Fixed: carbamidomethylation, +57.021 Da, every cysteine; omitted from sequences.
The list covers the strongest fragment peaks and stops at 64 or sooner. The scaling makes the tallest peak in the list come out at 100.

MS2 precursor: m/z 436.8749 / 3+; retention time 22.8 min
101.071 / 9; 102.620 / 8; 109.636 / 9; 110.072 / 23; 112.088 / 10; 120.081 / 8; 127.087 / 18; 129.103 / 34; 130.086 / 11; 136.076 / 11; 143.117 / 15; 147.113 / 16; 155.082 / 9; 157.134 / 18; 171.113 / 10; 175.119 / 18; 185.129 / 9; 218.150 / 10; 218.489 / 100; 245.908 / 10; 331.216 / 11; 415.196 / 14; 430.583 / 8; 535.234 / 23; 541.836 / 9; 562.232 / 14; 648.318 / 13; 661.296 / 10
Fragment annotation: y1 +K at 147.113; y2 +A at 218.150; y5 +DDS at 535.234; y6 +L at 648.318; b3 +REE at 415.196; b4 +M(ox) at 562.232; b5 +V at 661.296; y1-H2O at 129.103; y1-NH3 at 130.086; immonium R-NH3 at 112.088
Shortlist: {"REEM(ox)VLDDSAK": "near certain, 99%"}
Chemical formula: C52H89N15O22S
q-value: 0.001
Species: Mus musculus
Order not fixed by the main ion series: R1-E3, D7-S9

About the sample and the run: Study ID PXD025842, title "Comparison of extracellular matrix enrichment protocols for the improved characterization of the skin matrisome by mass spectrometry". Sampled organism(s): Mus musculus. Skin fractionated by sequential buffers; 10 µg soluble protein or 5 mg pellet reduced, alkylated, PNGase-F deglycosylated, Lys-C/trypsin digested, C18 desalted; LC-MS/MS on Q Exactive HF. The sample: material: back skin; extract: enzymatic decellularization (phospholipase A2). The protease used was trypsin. Acquisition was done on Q Exactive HF.